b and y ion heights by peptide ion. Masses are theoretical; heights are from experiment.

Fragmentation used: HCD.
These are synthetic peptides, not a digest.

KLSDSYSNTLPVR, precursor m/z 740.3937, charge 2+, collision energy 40
175.119	72	y_1
242.186	26	b_2
274.187	5	y_2
329.218	13	b_3
371.240	77	y_3
444.245	10	b_4
484.324	26	y_4
585.372	15	y_5
699.415	18	y_6
786.447	51	y_7
949.510	31	y_8
996.463	3	b_9
1036.542	80	y_9
1151.569	28	y_10
1238.601	100	y_11
1351.685	33	y_12

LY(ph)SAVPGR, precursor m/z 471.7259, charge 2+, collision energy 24
175.119	2	y_1
232.140	2	y_2
329.193	100	y_3
357.121	50	b_2
428.262	15	y_4
444.153	12	b_3
499.299	12	y_5
515.190	32	b_4
586.331	77	y_6
614.259	22	b_5
829.360	27	y_7

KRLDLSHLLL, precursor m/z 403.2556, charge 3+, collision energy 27
132.102	21	y_1
245.186	12	y_2
257.161	2	b_4²⁺
425.748	100	b_7²⁺
482.290	66	b_8²⁺
513.314	3	b_4
538.832	11	b_9²⁺
626.398	2	b_5
713.430	5	b_6
850.489	7	b_7

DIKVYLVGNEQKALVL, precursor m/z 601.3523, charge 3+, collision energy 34
132.102	100	y_1
229.118	13	b_2
231.170	33	y_2
357.213	11	b_3
416.252	3	b_7²⁺
456.282	42	b_4
543.386	5	y_5
619.345	30	b_5
671.445	6	y_6
694.383	4	b_12²⁺
729.901	37	b_13²⁺
732.429	50	b_6
786.443	11	b_14²⁺
831.497	21	b_7
888.519	6	b_8
1131.604	6	b_10
1259.663	7	b_11

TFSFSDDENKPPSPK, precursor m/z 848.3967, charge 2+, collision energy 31
244.166	26	y_2
249.123	33	b_2
331.198	4	y_3
336.155	20	b_3
428.250	9	y_4
525.303	100	y_5
607.288	11	y_11²⁺
653.398	9	y_6
680.823	16	y_12²⁺
724.339	25	y_13²⁺
767.441	9	y_7
797.873	5	y_14²⁺
800.310	8	b_7
896.484	12	y_8
1011.511	12	y_9
1126.537	19	y_10
1213.570	32	y_11
1360.638	10	y_12
1447.670	21	y_13

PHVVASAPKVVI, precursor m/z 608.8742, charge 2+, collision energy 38
132.102	2	y_1
231.170	5	y_2
235.119	100	b_2
334.187	20	b_3
433.256	7	b_4
444.259	1	b_9²⁺
493.793	5	b_10²⁺
504.293	7	b_5
555.386	10	y_5
591.325	6	b_6
662.362	23	b_7
784.493	1	y_8
883.561	3	y_9
887.510	2	b_9
982.630	2	y_10

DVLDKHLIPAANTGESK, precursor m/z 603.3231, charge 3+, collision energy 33
147.113	10	y_1
215.103	27	b_2
234.145	19	y_2
328.187	3	b_3
354.687	14	b_6²⁺
363.187	3	y_3
411.229	21	b_7²⁺
420.209	11	y_4
437.717	95	y_9²⁺
443.214	5	b_4
467.771	4	b_8²⁺
521.257	14	y_5
571.309	5	b_5
619.330	2	y_12²⁺
635.299	15	y_6
683.378	2	y_13²⁺
706.337	35	y_7
708.367	21	b_6
740.891	1	y_14²⁺
777.374	30	y_8
797.433	5	y_15²⁺
821.452	44	b_7
874.427	100	y_9
934.536	22	b_8
987.511	5	y_10
1100.595	2	y_11